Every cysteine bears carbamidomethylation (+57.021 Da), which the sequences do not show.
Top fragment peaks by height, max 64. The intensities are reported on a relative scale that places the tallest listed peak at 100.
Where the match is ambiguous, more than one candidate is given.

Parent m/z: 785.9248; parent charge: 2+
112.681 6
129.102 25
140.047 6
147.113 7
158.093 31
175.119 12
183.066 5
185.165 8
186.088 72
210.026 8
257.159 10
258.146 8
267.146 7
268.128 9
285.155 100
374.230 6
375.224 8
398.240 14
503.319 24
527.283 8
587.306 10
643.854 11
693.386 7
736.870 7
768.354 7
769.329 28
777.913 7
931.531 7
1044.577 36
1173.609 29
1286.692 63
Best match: NAVLENAQDIKVEK
Estimated probability: 99%
Backbone bonds with an ion: 7 of 13
Protein's organism: Nematostella vectensis
Precursor neutral mass: 1569.835 Da
Fragment ions: 129.102 (y1-H2O), 147.113 (y1), 158.093 (a2), 186.088 (b2), 257.159 (a3), 258.146 (y2-H2O), 267.146 (b3-H2O), 268.128 (b3-NH3), 285.155 (b3), 375.224 (y3), 398.240 (b4), 503.319 (y4), 527.283 (b5), 587.306 (y10^2+), 643.854 (y11^2+), 693.386 (y12^2+), 1044.577 (y9), 1173.609 (y10), 1286.692 (y11)

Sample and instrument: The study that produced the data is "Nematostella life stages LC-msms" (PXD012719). Sample source (organism): Nematostella vectensis. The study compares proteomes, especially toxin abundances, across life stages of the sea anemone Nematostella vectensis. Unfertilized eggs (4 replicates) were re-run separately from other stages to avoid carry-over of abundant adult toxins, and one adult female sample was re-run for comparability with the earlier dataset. Enzyme used for proteolysis: trypsin. Mass spectrometer used: Q Exactive. Note that fragments of known charge are reported as if singly charged.